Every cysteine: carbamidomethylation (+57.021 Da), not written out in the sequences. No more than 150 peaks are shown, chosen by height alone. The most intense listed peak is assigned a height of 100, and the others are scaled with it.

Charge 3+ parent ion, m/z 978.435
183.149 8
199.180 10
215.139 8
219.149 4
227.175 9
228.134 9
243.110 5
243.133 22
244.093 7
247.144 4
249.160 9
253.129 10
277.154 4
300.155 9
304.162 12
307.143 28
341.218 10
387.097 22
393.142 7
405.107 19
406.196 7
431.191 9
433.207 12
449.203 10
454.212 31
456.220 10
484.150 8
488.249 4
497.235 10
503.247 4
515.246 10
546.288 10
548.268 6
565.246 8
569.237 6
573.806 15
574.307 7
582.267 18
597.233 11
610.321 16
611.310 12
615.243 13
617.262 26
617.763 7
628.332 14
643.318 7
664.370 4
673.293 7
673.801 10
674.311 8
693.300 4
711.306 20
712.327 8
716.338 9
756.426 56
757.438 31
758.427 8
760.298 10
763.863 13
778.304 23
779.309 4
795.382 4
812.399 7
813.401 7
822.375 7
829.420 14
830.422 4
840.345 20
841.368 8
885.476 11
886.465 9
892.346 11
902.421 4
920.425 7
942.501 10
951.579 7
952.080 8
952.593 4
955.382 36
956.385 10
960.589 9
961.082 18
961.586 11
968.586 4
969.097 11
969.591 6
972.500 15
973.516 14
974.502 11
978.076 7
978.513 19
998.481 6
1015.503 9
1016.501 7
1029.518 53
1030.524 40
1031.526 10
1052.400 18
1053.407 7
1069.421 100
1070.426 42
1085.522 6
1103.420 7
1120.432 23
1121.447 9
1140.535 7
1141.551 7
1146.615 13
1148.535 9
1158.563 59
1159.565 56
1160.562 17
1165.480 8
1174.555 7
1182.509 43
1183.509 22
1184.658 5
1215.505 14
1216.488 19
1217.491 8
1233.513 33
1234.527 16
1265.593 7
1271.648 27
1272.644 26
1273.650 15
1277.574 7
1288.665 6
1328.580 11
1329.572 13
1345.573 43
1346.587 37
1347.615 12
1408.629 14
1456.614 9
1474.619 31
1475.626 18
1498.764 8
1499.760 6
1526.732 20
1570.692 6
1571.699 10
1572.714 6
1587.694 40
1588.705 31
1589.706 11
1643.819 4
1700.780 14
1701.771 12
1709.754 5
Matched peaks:
- y2, 307.143
- y3, 454.212
- y4, 582.267
- y5, 711.306
- y6, 840.345
- y7, 955.382
- y8, 1069.421
- y9, 1182.509
- y10, 1345.573
- y10 2+, 673.293
- y11, 1474.619
- y12, 1587.694
- y13, 1700.780
- b3, 405.107
- b5, 615.243
- b6, 778.304
- b7, 892.346
- b10, 1120.432
- b11, 1233.513
- y4-NH3, 565.246
- y5-H2O, 693.300
- y8-NH3, 1052.400
- y9-NH3, 1165.480
- y11-H2O, 1456.614
- b3-H2O, 387.097
- b4-H2O, 484.150
- b5-H2O, 597.233
- b6-H2O, 760.298
- b10-NH3, 1103.420
- b11-H2O, 1215.505
- b11-NH3, 1216.488
- b12-H2O, 1328.580
- b12-NH3, 1329.572
- b14-NH3, 1571.699
- internal II-CO, 199.180
- internal LE-CO, 215.139
- internal II, 227.175
- internal NI, 228.134
- internal LE, 243.133
- internal LY-CO, 249.160
- internal LY, 277.154
- internal NII, 341.218
- internal LEY, 406.196
- internal PLYN, 488.249
- b6 M+1, 779.309
- y7 M+1, 956.385
- y8-NH3 M+1, 1053.407
- y8 M+1, 1070.426
- y9 M+1, 1183.509
- b11-NH3 M+1, 1217.491
- y10 M+1, 1346.587
- y11 M+1, 1475.626
- b14-NH3 M+1, 1572.714
- y12 M+1, 1588.705
- y12 M+2, 1589.706
- y13 M+1, 1701.771
Shortlist:
#1 EDCPLYNGGNIILEYLNDEEQFCK, 99%
PTMs: only the fixed ones | Formula: C127H189N31O45S2 | Calculated mass: 2932.2895 Da | Explained intensity: 47% | Bonds covered: 17 of 23 | Protein's organism: Homo sapiens | Order taken from the database: E1-C3, P4-L5, G8-N10, C23-K24

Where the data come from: Source species: Homo sapiens. Digestion enzyme: trypsin. Method used for fragmentation: HCD.